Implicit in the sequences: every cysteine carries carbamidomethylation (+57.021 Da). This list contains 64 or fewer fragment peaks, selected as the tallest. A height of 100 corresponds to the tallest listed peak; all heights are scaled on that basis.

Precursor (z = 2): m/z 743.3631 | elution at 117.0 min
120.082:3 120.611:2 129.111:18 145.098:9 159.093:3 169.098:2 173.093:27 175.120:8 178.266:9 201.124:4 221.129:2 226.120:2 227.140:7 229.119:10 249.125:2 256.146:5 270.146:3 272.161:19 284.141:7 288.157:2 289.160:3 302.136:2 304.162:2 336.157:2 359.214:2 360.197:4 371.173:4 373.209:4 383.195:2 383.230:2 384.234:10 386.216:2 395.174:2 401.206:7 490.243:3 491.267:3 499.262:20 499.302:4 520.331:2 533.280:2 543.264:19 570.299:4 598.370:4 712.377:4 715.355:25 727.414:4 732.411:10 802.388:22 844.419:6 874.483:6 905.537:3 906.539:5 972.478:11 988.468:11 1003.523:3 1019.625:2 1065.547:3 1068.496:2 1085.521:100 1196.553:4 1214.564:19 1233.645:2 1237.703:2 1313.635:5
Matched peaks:
175.120,y(1)
304.162,y(2)
490.243,y(3)
715.355,y(5)
802.388,y(6)
988.468,y(7)
1085.521,y(8)
543.264,y(8)(2+)
1214.564,y(9)
1313.635,y(10)
173.093,b(2)
272.161,b(3)
401.206,b(4)
1068.496,y(8)-NH3
1196.553,y(9)-H2O
383.195,b(4)-H2O
145.098,a(2)
373.209,a(4)
201.124,int. VE-CO
226.120,int. PQ
229.119,int. VE
256.146,int. PW-CO
284.141,int. PW
371.173,int. PWS
159.093,immonium W
Peptide matches:
- TAVEPWSPQWER (secure, 99%)
Modifications: none
Chemical formula: C68H96N18O20
Calculated mass: 1484.7048 Da
Precursor mass error: +4.6 ppm
Protein's organism: Rhizobium etli
Precursor neutral mass: 1484.712 Da
Order taken from the database: T1-A2, P8-Q9

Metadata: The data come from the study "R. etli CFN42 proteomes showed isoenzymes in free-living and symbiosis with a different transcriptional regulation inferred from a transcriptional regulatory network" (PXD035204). Species sampled: Rhizobium etli CFN 42. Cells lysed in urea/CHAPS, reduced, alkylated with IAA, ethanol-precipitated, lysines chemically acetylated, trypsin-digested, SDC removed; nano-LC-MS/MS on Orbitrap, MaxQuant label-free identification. Recorded for this sample: strain: CFN42; material: bacteroids from root nodules; setting: symbiosis with Phaseolus vulgaris; time: 18 days post-inoculation. The proteins underwent trypsin digestion. Note that the data were acquired on LTQ with HCD fragmentation.